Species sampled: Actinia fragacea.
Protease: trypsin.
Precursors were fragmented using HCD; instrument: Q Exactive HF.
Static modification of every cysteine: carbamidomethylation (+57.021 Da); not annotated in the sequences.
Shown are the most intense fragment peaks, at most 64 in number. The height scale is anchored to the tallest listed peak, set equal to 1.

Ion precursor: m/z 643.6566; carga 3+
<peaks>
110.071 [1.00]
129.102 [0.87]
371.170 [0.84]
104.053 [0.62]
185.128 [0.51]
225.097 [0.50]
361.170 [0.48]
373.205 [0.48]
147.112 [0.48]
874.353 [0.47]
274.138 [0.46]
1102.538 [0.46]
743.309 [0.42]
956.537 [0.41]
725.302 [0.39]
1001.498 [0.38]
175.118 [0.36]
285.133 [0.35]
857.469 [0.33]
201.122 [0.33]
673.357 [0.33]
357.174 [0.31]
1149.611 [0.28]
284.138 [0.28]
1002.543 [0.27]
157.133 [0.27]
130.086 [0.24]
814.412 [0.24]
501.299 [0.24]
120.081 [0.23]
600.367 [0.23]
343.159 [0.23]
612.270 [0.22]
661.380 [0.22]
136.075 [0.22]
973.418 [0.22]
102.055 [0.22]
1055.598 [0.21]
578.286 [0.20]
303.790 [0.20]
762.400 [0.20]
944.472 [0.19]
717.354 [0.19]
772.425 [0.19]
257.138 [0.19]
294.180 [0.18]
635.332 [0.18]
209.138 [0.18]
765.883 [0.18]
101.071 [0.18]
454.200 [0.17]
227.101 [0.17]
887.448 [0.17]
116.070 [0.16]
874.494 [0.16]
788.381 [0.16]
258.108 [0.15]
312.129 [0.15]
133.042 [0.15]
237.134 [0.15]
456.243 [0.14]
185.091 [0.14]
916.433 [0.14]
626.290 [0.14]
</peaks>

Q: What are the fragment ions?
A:
147.112  y1 +K
373.205  y3 +PE
501.299  y4 +K
600.367  y5 +V
857.469  y7 +EQ
956.537  y8 +V
1055.598  y9 +V
225.097  b2 +SH
312.129  b3 +S
454.200  b5 +AA
612.270  b7 +AS
743.309  b8 +M
874.353  b9 +M
973.418  b10 +V
129.102  y1-H2O
130.086  y1-NH3
725.302  b8-H2O
357.174  internal VEQ
456.243  internal VVEQ
101.071  immonium Q
102.055  immonium E
104.053  immonium M
110.071  immonium H

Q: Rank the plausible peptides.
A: SHSAAASMMVVEQVKPEK
Estimated confidence: 0.99

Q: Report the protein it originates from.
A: ADP-ribosylation factor GTPase-activating protein 3-like (LOC116289399, A0A6P8HHS7, Actinia tenebrosa), residues 321 to 338.

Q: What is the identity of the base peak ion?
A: Assignment for m/z 110.071: immonium H, i.e. the immonium ion of histidine.